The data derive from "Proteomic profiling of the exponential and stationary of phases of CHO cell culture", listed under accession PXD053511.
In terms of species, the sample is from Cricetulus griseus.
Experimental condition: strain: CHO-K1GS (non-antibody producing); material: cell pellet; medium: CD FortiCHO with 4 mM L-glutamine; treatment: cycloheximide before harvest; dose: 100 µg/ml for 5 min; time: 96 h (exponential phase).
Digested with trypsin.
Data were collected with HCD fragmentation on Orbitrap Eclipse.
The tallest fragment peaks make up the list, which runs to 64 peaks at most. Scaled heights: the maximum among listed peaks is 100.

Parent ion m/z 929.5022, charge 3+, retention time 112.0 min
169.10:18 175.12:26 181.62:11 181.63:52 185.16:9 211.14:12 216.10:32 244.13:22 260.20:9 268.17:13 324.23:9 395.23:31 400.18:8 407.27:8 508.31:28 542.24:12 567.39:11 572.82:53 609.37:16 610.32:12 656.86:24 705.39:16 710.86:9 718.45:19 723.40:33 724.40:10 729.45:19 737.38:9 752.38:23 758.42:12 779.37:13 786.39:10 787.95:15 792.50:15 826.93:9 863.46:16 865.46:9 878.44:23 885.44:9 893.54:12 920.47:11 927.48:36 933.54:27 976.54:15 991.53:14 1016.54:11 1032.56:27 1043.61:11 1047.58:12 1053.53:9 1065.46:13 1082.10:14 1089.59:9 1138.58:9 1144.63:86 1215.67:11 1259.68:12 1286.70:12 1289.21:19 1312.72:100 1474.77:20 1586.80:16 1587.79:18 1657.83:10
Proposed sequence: SQPSPILPLPVAGGC[Carbamidomethyl]PAPALTEEMLLK (prob. 0.99)
Calculated monoisotopic mass: 2785.4758 Da
Intensity explained: 59%
Cleavages seen: 14 of 26
Order taken from the database: S1-Q2, P3-S4, P5-I6, P8-L9, P10-V11, G13-C15, T21-L25, L26-K27
Matched peaks: 260.20: y2; 863.46: y7; 976.54: y8; 1047.58: y9; 1144.63: y10; 572.82: y10 2+; 1215.67: y11; 1312.72: y12; 656.86: y12 2+; 1586.80: y15; 1657.83: y16; 927.48: y18 2+; 1032.56: y20 2+; 216.10: b2; 400.18: b4; 610.32: b6; 723.40: b7; 933.54: b9; 1474.77: b15; 705.39: b7-H2O; 169.10: PA internal; 211.14: PI internal; 268.17: PVA internal; 324.23: PIL internal; 395.23: PSPI internal; 407.27: PLPV internal; 508.31: PSPIL internal; 542.24: PVAGGC[Carbamidomethyl] internal; 1587.79: y15 13C